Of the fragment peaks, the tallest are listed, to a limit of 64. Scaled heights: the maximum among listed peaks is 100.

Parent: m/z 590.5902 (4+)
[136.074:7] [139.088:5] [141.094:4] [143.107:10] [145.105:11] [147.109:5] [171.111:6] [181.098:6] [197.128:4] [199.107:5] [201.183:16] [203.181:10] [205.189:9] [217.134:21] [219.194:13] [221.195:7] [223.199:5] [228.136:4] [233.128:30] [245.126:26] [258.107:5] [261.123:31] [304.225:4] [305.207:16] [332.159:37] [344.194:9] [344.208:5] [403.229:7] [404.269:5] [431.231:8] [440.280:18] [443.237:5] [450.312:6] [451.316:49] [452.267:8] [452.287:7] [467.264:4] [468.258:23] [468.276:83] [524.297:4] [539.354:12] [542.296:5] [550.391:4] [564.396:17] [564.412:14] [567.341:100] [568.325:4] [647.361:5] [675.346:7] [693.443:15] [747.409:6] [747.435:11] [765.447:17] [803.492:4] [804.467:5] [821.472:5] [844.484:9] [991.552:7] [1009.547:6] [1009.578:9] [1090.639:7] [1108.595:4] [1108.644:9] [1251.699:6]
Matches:
- [+304.2054]-YVPTPFVPYAVQELK[+304.2054]: near certain
Formula: C100[13C]14H175N23[15N]2O28
Share of listed intensity explained: 70%
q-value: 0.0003
From protein: Phosphoglucomutase 2 like 1 (PGM2L1, A0ABI7YCV8)
Protein positions: 186-200
Species: Felis catus
Neutral mass: 2358.332 Da
Residues whose order the peaks leave open: P3-T4, P5-F6, P8-Q12
Identified fragments:
567.341 b2
468.276 b1
451.316 y1
332.159 internal PYA
261.123 internal PY
233.128 internal PY-CO
245.126 internal PF
217.134 internal PF-CO
440.280 a1
564.396 y2
765.447 b4
693.443 y3
539.354 a2
747.435 b4-H2O
1009.578 b6
344.194 internal PFV
1108.644 b7
844.484 b5-H2O
431.231 internal VPYA
136.074 immonium Y
991.552 b6-H2O
675.346 internal PFVPYA
1090.639 b7-H2O
171.111 internal AV
181.098 internal PT-H2O
542.296 internal PTPFV
804.467 y4-NH3
258.107 internal QE
199.107 internal PT
197.128 internal VP
803.492 y4-H2O

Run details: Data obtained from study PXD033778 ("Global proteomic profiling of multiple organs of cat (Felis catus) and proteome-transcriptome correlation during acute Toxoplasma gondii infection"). This sample is of Felis catus origin. Sample details: time: 7 days post-infection. The digest was prepared with trypsin. Data acquired on TripleTOF 5600.